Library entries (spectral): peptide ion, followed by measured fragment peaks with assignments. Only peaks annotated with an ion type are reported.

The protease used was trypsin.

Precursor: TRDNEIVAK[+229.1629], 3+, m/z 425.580
230.170 230 tag ion
241.129 77 b2-NH3
258.155 43 b2
308.637 41 b5 2+
373.182 60 b3
376.275 564 y1
447.312 959 y2
459.231 53 a4
470.198 60 b4-NH3
487.225 237 b4
546.380 472 y3
588.272 563 a5
599.242 37 b5-NH3
616.267 999 b5
701.356 127 a6
729.351 160 b6
Certainty: 99%